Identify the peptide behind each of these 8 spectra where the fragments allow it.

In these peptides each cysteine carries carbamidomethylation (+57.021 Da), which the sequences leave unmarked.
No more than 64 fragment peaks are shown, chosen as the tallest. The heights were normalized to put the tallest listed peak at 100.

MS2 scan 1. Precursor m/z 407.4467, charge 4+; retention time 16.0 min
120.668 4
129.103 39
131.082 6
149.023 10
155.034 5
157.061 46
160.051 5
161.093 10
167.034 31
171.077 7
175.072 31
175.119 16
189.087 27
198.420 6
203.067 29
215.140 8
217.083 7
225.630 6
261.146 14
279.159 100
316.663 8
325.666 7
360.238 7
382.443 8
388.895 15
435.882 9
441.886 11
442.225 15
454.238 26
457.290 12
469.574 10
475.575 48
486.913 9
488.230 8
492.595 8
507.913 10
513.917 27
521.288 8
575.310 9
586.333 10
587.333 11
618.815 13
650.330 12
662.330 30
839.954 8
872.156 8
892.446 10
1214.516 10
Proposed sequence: SDTSSKEIEEAM[+15.9949]KR [0.99]
Modifications: oxidation on M12
Elemental formula: C64H111N19O28S
Precursor mass error: +0.6 ppm
Backbone bonds with an ion: 10 of 13
Neutral mass: 1625.758 Da
Fragment annotation: 175.072 -> a2, 175.119 -> y1, 203.067 -> b2, 225.630 -> y3 2+, 261.146 -> y4 2+, 316.663 -> y5-H2O 2+, 325.666 -> y5 2+, 441.886 -> y11 3+, 442.225 -> y11 3+ 13C, 457.290 -> y4-CH4SO, 475.575 -> y12 3+, 513.917 -> y13 3+, 521.288 -> y4, 575.310 -> y9 2+, 586.333 -> y5-CH4SO, 618.815 -> y10 2+, 650.330 -> y5, 662.330 -> y11 2+, 892.446 -> y7

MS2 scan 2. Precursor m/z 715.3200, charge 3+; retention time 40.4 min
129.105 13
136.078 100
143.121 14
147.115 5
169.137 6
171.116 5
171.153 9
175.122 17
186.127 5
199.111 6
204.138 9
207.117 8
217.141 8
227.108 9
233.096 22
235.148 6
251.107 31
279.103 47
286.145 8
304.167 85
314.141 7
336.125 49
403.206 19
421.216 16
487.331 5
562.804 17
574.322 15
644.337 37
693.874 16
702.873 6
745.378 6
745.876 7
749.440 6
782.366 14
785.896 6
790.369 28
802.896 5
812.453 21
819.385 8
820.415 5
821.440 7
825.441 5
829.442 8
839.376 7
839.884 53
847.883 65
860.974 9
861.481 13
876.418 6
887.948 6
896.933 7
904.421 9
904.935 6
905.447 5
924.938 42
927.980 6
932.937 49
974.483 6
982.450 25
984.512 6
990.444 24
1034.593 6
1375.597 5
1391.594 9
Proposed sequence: YDGFDCVYGLELHRDER [0.90]
Modifications: only the fixed ones
Elemental formula: C93H134N26O31S
Precursor mass error: -2.2 ppm
Backbone bonds with an ion: 8 of 16
Neutral mass: 2142.938 Da
Fragment annotation: 136.078 -> Imm-Y, 143.121 -> int. GL-CO, 171.116 -> int. GL, 175.122 -> y1, 251.107 -> a2, 279.103 -> b2, 304.167 -> y2, 336.125 -> b3, 562.804 -> y9 2+, 644.337 -> y10 2+, 693.874 -> y11 2+, 825.441 -> y6, 904.935 -> y14 2+, 924.938 -> y15-NH3 2+, 982.450 -> y16-NH3 2+

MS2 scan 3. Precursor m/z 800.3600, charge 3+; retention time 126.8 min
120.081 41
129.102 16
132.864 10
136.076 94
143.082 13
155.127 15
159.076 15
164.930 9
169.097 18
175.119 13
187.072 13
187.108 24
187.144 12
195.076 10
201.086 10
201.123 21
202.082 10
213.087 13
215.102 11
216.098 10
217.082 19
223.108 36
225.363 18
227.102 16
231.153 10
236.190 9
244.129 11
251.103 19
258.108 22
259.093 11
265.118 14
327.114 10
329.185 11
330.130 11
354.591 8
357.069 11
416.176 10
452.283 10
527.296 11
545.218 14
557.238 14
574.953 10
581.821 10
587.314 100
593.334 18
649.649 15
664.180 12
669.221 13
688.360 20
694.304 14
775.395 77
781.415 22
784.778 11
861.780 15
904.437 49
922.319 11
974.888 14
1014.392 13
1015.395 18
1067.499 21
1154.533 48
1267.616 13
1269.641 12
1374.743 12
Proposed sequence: NSVDEQ[+0.9840]EETVISYESTPEVSR [0.55] or NSVDEQEETVISYESTPEVSR with an M+1 precursor [0.40]
Either deamidation, or the instrument picked a heavier isotope.
Neutral mass: 2398.058 Da
Fragment annotation for the leading candidate: 136.076 -> Imm-Y, 175.119 -> y1, 202.082 -> b2, 416.176 -> b4, 545.218 -> b5, 587.314 -> y5, 688.360 -> y6, 775.395 -> y7, 904.437 -> y8, 1067.499 -> y9, 1154.533 -> y10, 1267.616 -> y11

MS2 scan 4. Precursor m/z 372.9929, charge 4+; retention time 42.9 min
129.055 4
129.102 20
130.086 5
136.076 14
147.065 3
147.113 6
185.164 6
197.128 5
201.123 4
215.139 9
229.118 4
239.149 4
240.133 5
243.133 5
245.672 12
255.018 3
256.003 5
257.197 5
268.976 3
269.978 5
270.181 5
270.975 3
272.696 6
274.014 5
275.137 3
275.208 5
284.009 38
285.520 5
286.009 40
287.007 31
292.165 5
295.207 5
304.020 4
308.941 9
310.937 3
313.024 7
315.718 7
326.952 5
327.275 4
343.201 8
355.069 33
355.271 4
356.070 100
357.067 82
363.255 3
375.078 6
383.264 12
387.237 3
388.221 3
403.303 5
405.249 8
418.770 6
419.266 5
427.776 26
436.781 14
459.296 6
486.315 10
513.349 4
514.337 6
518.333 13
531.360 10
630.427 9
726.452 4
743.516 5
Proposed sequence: YKLLVELVQKKK [0.99]
Modifications: none
Elemental formula: C71H125N17O17
Precursor mass error: -1.0 ppm
Backbone bonds with an ion: 10 of 11
Neutral mass: 1487.942 Da
Fragment annotation: 129.102 -> y1-H2O, 130.086 -> y1-NH3, 136.076 -> Imm-Y, 147.113 -> y1, 257.197 -> y2-H2O, 275.137 -> b2-NH3, 275.208 -> y2, 292.165 -> b2, 315.718 -> y5 2+, 355.271 -> int. KLL, 387.237 -> b3-H2O, 388.221 -> b3-NH3, 403.303 -> y3, 405.249 -> b3, 427.776 -> y7-H2O 2+, 436.781 -> y7 2+, 486.315 -> y8 2+, 513.349 -> y4-H2O, 514.337 -> y4-NH3, 518.333 -> b4, 531.360 -> y4, 630.427 -> y5, 743.516 -> y6

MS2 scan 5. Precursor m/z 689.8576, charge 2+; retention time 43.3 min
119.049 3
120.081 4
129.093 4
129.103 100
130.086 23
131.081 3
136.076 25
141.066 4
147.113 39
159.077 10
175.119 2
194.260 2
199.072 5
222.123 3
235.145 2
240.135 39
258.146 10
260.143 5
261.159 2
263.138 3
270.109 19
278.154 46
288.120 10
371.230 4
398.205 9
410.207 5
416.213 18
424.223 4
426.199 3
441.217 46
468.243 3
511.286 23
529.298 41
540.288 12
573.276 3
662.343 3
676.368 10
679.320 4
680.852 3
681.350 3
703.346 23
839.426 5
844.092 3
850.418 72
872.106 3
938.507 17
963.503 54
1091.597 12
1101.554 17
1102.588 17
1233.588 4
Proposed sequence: ASEKIFYVYMK [0.99]
Modifications: none
Elemental formula: C66H99N13O17S
Precursor mass error: +0.3 ppm
Backbone bonds with an ion: 9 of 10
Neutral mass: 1377.701 Da
Fragment annotation: 120.081 -> Imm-F, 129.103 -> y1-H2O, 130.086 -> y1-NH3, 131.081 -> a2, 136.076 -> Imm-Y, 141.066 -> b2-H2O, 147.113 -> y1, 159.077 -> b2, 235.145 -> int. YV-CO, 240.135 -> int. EK-H2O, 258.146 -> int. EK, 260.143 -> y2-H2O, 261.159 -> int. IF, 263.138 -> int. YV, 270.109 -> b3-H2O, 278.154 -> y2, 288.120 -> b3, 371.230 -> int. EKI, 398.205 -> b4-H2O, 410.207 -> int. FYV, 416.213 -> b4, 424.223 -> int. IFY, 441.217 -> y3, 511.286 -> b5-H2O, 529.298 -> b5, 540.288 -> y4, 676.368 -> b6, 680.852 -> p-H2O 2+, 681.350 -> p-NH3 2+, 703.346 -> y5, 839.426 -> b7, 850.418 -> y6, 938.507 -> b8, 963.503 -> y7, 1091.597 -> y8, 1101.554 -> b9

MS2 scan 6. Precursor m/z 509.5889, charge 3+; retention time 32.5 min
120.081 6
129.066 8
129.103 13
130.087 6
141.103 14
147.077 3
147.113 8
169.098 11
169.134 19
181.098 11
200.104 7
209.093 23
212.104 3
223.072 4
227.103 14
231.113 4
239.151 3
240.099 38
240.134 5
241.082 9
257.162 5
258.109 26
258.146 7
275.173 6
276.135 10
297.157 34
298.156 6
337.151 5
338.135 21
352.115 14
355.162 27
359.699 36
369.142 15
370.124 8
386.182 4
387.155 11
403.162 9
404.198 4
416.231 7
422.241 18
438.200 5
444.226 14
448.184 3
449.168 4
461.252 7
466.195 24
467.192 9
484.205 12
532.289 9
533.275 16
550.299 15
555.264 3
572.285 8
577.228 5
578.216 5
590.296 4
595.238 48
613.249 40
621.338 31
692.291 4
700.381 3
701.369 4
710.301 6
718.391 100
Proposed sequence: EPEQEPVPAQFQK [0.99]
Modifications: none
Elemental formula: C68H103N17O23
Precursor mass error: +2.4 ppm
Backbone bonds with an ion: 10 of 12
Neutral mass: 1525.745 Da
Fragment annotation: 120.081 -> Imm-F, 129.103 -> y1-H2O, 130.087 -> y1-NH3, 141.103 -> int. PA-CO, 147.113 -> y1, 169.098 -> int. PA, 200.104 -> int. AQ, 209.093 -> b2-H2O, 227.103 -> b2, 240.099 -> int. EQ-H2O, 257.162 -> y2-H2O, 258.109 -> int. EQ, 258.146 -> y2-NH3, 275.173 -> y2, 276.135 -> int. QF, 297.157 -> int. PAQ, 337.151 -> int. PEQ-H2O, 338.135 -> b3-H2O, 355.162 -> int. PEQ, 359.699 -> y6 2+, 369.142 -> int. EQE-H2O, 387.155 -> int. EQE, 422.241 -> y3, 444.226 -> int. PAQF, 466.195 -> b4-H2O, 484.205 -> b4, 532.289 -> y4-H2O, 533.275 -> y4-NH3, 550.299 -> y4, 572.285 -> int. PAQFQ, 595.238 -> b5-H2O, 613.249 -> b5, 621.338 -> y5, 692.291 -> b6-H2O, 701.369 -> y6-NH3, 710.301 -> b6, 718.391 -> y6

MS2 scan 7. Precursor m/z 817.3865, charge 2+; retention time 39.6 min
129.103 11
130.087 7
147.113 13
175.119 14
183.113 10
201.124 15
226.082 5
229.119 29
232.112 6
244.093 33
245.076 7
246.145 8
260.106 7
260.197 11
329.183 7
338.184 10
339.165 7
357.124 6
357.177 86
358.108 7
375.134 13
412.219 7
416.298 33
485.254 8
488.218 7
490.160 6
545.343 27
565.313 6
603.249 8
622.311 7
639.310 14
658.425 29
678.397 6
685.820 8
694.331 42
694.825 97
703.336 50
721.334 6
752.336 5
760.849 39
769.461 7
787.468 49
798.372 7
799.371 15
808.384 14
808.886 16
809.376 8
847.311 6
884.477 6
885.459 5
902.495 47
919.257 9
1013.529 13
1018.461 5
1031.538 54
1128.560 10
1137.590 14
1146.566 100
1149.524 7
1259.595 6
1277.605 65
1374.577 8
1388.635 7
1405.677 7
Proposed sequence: LDQMDEDELERLK [0.90]
Modifications: none
Elemental formula: C67H112N18O27S
Precursor mass error: -4.9 ppm
Backbone bonds with an ion: 12 of 12
Neutral mass: 1632.758 Da
Fragment annotation: 129.103 -> y1-H2O, 130.087 -> y1-NH3, 147.113 -> y1, 201.124 -> a2, 229.119 -> b2, 232.112 -> int. QM-CO, 244.093 -> int. DQ, 245.076 -> int. DE, 260.106 -> int. QM, 260.197 -> y2, 329.183 -> a3, 339.165 -> b3-H2O, 357.177 -> b3, 375.134 -> int. DQM, 416.298 -> y3, 488.218 -> b4, 490.160 -> int. DQMD, 545.343 -> y4, 603.249 -> b5, 639.310 -> y10 2+, 658.425 -> y5, 694.331 -> y11-H2O 2+, 694.825 -> y11-NH3 2+, 703.336 -> y11 2+, 752.336 -> y12-NH3 2+, 760.849 -> y12 2+, 769.461 -> y6-H2O, 787.468 -> y6, 808.384 -> p-H2O 2+, 808.886 -> p-NH3 2+, 847.311 -> b7, 884.477 -> y7-H2O, 902.495 -> y7, 1013.529 -> y8-H2O, 1031.538 -> y8, 1128.560 -> y9-H2O, 1146.566 -> y9, 1259.595 -> y10-H2O, 1277.605 -> y10, 1374.577 -> b11, 1388.635 -> y11-NH3, 1405.677 -> y11

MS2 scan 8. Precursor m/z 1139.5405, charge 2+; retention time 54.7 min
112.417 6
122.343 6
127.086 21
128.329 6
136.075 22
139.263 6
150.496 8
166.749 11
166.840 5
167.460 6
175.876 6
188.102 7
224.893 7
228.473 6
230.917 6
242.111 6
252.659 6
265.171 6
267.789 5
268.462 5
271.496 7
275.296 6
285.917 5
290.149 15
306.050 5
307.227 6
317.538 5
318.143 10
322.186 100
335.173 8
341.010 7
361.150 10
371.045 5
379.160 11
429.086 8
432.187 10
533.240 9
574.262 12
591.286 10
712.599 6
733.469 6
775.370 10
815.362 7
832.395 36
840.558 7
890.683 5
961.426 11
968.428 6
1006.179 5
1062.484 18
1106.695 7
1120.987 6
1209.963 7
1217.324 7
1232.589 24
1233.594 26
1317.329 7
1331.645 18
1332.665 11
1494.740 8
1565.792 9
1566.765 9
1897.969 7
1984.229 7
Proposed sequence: [+43.0058]-KYNTYAYVGLTEGPSPGDFR [0.99]
Modifications: carbamylation on the N-terminus
Elemental formula: C103H148N26O33
Precursor mass error: -1.7 ppm
Backbone bonds with an ion: 10 of 19
Neutral mass: 2277.066 Da
Fragment annotation: 136.075 -> Imm-Y, 242.111 -> int. GPS, 318.143 -> b2-NH3, 322.186 -> y2, 335.173 -> b2, 361.150 -> int. YNT-H2O, 379.160 -> int. YNT, 432.187 -> b3-NH3, 533.240 -> b4-NH3, 574.262 -> y5-NH3, 591.286 -> y5, 775.370 -> y7, 815.362 -> y8-NH3, 832.395 -> y8, 961.426 -> y9, 1062.484 -> y10, 1232.589 -> y12, 1233.594 -> y12 13C, 1331.645 -> y13, 1494.740 -> y14

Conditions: The biological material was derived from Homo sapiens. The protein sample was treated with trypsin for digestion. Fragmentation was done with HCD.